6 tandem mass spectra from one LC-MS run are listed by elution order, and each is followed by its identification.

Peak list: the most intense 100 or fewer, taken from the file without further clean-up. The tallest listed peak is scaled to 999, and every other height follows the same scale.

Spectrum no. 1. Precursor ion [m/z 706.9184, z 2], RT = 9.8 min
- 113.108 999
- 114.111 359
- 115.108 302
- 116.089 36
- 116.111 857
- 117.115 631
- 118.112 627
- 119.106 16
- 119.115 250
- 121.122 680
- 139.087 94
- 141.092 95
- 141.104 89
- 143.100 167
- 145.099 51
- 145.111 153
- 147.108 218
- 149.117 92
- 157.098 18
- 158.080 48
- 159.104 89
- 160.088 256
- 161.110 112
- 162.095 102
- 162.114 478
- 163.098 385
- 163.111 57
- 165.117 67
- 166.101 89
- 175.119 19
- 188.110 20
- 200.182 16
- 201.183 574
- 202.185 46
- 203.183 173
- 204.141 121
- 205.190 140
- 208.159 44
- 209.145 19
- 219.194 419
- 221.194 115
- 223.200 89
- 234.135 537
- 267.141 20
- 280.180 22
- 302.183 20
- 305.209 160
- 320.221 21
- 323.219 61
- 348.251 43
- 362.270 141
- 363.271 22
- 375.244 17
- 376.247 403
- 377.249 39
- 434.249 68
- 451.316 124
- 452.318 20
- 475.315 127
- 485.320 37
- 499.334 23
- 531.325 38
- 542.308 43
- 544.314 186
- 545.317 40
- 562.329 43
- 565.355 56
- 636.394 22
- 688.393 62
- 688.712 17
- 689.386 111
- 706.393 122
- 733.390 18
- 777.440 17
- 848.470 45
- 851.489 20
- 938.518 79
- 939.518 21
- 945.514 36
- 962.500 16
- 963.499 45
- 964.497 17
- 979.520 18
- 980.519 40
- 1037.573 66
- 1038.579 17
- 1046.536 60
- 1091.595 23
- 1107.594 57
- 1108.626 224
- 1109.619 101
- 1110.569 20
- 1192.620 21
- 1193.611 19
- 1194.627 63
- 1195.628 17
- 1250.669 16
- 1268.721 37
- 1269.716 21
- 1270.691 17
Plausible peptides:
1. [iTRAQ8plex]-AVSTNANK[iTRAQ8plex] | fairly confident
Calculated mass: 1411.8245 Da | Share of listed intensity explained: 46% | Cleavages seen: 6 of 7
Fragment ions:
mz,ion
113.108,reporter
114.111,reporter
115.108,reporter
116.111,reporter
117.115,reporter
118.112,reporter
119.106,reporter
119.115,reporter
121.122,reporter
305.209,cleaved tag
348.251,a1
376.247,b1
377.249,b1 13C
451.316,y1
452.318,y1 13C
475.315,b2
565.355,y2
636.394,y3
777.440,b5
848.470,b6
851.489,y5
938.518,y6
939.518,y6 13C
962.500,b7
1037.573,y7
1038.579,y7 13C

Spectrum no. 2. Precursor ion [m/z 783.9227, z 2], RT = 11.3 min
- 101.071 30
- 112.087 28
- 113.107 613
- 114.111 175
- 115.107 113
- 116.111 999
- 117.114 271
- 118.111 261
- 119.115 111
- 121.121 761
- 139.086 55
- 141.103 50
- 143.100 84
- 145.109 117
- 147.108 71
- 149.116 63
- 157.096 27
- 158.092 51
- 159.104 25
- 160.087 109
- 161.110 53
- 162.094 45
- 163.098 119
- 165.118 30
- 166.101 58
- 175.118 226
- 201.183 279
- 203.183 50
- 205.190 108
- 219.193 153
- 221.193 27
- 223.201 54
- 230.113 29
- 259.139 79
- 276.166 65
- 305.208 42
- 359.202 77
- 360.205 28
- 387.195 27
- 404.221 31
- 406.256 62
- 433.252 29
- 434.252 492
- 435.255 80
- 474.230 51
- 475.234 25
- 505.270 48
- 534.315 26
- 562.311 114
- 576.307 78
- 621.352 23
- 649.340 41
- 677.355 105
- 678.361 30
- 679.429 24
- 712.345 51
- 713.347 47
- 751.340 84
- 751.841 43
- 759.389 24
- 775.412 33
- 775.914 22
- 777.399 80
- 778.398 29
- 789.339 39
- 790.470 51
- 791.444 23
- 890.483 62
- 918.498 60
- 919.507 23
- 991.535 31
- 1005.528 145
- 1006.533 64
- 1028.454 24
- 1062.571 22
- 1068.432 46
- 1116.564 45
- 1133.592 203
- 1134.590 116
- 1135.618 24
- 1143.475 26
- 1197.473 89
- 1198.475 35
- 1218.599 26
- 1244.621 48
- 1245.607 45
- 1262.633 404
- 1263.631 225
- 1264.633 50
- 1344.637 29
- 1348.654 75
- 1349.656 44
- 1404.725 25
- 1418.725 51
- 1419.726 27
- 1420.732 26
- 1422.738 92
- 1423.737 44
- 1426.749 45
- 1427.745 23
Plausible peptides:
1. [iTRAQ8plex]-EQSQLTATQTR | confident
Calculated mass: 1565.8316 Da | Share of listed intensity explained: 62% | Cleavages seen: 10 of 10
Fragment ions:
mz,ion
101.071,Q immonium
112.087,R-NH3 immonium
113.107,reporter
114.111,reporter
115.107,reporter
116.111,reporter
117.114,reporter
118.111,reporter
119.115,reporter
121.121,reporter
158.092,y1-NH3
175.118,y1
259.139,y2-NH3
276.166,y2
305.208,cleaved tag
387.195,y3-NH3
404.221,y3
406.256,a1
434.252,b1
435.255,b1 13C
505.270,y4
534.315,a2
562.311,b2
576.307,y5
621.352,a3
649.340,b3
677.355,y6
678.361,y6 13C
759.389,b4-H2O
775.412,precursor-NH3++
775.914,precursor-NH3++ 13C
777.399,b4
778.398,b4 13C
890.483,b5
918.498,y8
919.507,y8 13C
991.535,b6
1005.528,y9
1006.533,y9 13C
1062.571,b7
1116.564,y10-NH3
1133.592,y10
1134.590,y10 13C

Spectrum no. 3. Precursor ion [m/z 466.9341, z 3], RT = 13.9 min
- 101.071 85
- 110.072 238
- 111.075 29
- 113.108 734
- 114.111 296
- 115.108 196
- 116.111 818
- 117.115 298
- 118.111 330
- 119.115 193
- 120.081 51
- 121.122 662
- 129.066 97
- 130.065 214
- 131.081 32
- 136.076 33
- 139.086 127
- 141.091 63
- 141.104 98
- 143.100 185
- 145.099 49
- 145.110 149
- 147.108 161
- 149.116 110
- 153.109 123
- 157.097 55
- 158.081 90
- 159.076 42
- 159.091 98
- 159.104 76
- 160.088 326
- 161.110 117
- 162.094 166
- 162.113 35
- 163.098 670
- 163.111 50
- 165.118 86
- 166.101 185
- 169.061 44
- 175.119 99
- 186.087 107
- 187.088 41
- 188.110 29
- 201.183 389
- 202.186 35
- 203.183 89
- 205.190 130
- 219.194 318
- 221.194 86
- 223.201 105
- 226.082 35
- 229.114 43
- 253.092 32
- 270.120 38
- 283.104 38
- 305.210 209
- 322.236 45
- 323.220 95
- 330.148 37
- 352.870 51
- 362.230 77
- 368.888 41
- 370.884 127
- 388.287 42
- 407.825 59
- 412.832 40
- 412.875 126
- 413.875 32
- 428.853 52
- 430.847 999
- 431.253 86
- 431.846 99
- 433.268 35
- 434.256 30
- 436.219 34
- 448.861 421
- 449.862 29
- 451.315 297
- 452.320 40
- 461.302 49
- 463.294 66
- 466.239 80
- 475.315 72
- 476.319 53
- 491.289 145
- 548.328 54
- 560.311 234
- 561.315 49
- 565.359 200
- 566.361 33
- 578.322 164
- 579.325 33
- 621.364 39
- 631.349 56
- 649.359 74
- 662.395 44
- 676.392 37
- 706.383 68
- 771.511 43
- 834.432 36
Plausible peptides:
1. [iTRAQ8plex]-WSAGQNK[iTRAQ8plex] | confident
Calculated mass: 1397.7877 Da | Share of listed intensity explained: 40% | Cleavages seen: 6 of 6
Fragment ions:
mz,ion
101.071,Q immonium
113.108,reporter
114.111,reporter
115.108,reporter
116.111,reporter
117.115,reporter
118.111,reporter
119.115,reporter
121.122,reporter
159.091,W immonium
305.210,cleaved tag
451.315,y1
452.320,y1 13C
463.294,a1
491.289,b1
548.328,y2-NH3
560.311,b2-H2O
561.315,b2-H2O 13C
565.359,y2
566.361,y2 13C
578.322,b2
579.325,b2 13C
621.364,a3
631.349,b3-H2O
649.359,b3
676.392,y3-NH3
706.383,b4
834.432,b5

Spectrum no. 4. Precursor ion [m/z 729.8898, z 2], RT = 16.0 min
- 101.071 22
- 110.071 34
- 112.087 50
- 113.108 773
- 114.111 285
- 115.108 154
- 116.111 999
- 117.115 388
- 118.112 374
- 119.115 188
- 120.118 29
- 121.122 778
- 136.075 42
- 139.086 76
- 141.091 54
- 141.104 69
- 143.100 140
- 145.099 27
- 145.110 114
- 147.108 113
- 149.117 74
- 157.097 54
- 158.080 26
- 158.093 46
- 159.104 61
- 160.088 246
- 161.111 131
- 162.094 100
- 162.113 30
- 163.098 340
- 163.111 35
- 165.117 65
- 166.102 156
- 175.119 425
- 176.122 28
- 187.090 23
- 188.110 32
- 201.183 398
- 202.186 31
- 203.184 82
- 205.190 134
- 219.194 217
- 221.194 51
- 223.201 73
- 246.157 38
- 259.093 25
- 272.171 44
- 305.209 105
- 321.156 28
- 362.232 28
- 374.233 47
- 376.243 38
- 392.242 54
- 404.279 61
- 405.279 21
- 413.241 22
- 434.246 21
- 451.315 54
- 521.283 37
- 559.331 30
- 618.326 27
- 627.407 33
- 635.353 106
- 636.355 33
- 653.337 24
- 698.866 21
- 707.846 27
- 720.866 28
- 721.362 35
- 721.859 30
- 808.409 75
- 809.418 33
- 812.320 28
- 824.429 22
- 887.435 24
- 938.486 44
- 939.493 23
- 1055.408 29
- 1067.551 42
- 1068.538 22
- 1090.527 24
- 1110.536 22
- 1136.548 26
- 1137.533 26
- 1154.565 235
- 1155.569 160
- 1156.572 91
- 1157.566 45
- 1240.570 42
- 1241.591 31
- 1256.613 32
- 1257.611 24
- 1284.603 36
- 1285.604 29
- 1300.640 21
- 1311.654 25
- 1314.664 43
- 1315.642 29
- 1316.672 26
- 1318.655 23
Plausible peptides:
1. [iTRAQ8plex]-SETTTPSLYR | confident
Calculated mass: 1457.7669 Da | Share of listed intensity explained: 52% | Cleavages seen: 4 of 9
Fragment ions:
mz,ion
112.087,R-NH3 immonium
113.108,reporter
114.111,reporter
115.108,reporter
116.111,reporter
117.115,reporter
118.112,reporter
119.115,reporter
120.118,reporter
121.122,reporter
136.075,Y immonium
158.093,y1-NH3
175.119,y1
176.122,y1 13C
305.209,cleaved tag
321.156,y2-NH3
392.242,b1
434.246,y3-NH3
521.283,b2
618.326,y5-NH3
635.353,y5
636.355,y5 13C
721.362,precursor-NH3++
721.859,precursor-NH3++ 13C
824.429,b5
938.486,y8
939.493,y8 13C
1067.551,y9

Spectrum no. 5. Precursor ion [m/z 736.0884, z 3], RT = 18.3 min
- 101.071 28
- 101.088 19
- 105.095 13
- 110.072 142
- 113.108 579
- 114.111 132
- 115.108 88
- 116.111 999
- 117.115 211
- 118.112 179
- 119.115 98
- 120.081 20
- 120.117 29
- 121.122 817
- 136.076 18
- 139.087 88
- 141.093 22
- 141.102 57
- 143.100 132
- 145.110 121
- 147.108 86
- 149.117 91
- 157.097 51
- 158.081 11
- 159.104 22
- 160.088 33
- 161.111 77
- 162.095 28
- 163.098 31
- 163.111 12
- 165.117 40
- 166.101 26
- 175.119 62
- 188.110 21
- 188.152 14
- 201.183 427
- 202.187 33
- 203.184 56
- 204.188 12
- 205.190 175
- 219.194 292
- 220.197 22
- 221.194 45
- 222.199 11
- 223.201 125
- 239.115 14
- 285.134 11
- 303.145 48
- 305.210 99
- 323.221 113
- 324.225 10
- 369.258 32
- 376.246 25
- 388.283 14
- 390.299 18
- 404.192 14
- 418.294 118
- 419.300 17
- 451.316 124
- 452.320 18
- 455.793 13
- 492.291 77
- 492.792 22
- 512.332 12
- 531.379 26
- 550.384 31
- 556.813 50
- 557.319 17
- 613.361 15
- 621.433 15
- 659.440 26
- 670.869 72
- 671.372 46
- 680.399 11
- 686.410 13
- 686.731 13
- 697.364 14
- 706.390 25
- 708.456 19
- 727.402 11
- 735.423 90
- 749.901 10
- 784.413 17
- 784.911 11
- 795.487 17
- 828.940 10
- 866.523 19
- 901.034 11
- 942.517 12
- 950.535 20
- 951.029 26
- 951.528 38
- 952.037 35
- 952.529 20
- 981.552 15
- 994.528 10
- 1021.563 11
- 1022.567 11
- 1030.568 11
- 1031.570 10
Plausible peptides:
1. [iTRAQ8plex]-K[iTRAQ8plex]MDEIDASSAVK[iTRAQ8plex] | fairly confident
Calculated mass: 2205.2443 Da | Share of listed intensity explained: 54% | Cleavages seen: 10 of 11
Fragment ions:
mz,ion
113.108,reporter
114.111,reporter
115.108,reporter
116.111,reporter
117.115,reporter
118.112,reporter
119.115,reporter
120.117,reporter
121.122,reporter
305.210,cleaved tag
369.258,b1++
451.316,y1
452.320,y1 13C
492.291,b3++
492.792,b3++ 13C
550.384,y2
556.813,b4++
557.319,b4++ 13C
613.361,b5++
621.433,y3
670.869,b6++
671.372,b6++ 13C
706.390,b7++
708.456,y4
749.901,b8++
784.413,b9-H2O++
784.911,b9-H2O++ 13C
795.487,y5
828.940,b10++
866.523,y6
981.552,y7

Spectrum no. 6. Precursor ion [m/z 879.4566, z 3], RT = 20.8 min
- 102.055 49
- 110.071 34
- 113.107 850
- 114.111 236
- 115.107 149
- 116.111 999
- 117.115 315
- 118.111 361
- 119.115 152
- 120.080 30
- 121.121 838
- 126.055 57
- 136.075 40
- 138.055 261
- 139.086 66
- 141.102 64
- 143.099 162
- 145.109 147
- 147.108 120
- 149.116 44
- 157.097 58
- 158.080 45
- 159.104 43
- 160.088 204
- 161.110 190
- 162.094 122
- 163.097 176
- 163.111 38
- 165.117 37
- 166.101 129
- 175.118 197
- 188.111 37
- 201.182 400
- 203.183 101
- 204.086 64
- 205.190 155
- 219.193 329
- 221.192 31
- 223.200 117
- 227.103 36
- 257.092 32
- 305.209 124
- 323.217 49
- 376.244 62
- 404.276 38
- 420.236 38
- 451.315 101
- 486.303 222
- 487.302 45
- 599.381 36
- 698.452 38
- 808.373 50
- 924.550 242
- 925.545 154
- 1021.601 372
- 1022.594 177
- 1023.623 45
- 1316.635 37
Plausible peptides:
1. [iTRAQ8plex]-RQPEEEGGEGQNPPEVIPLTR | fairly confident
Calculated mass: 2635.3509 Da | Share of listed intensity explained: 57% | Cleavages seen: 7 of 20
Fragment ions:
mz,ion
102.055,E immonium
113.107,reporter
114.111,reporter
115.107,reporter
116.111,reporter
117.115,reporter
118.111,reporter
119.115,reporter
121.121,reporter
175.118,y1
486.303,y4
487.302,y4 13C
599.381,y5
698.452,y6
808.373,b12++
924.550,y8
925.545,y8 13C
1021.601,y9
1316.635,b9

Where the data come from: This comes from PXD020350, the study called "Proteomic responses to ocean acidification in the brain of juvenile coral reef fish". Organism: Acanthochromis polyacanthus. Recorded for this sample: material: whole brain; time: juvenile, 5 weeks old; extract: protein, tryptic peptides, SCX fractionated; mixed channels: control and elevated CO2 (short-term, long-term, inter-generational) for sensitive and tolerant parental phenotypes. Cleaved with trypsin. The peptides were measured on Q Exactive HF.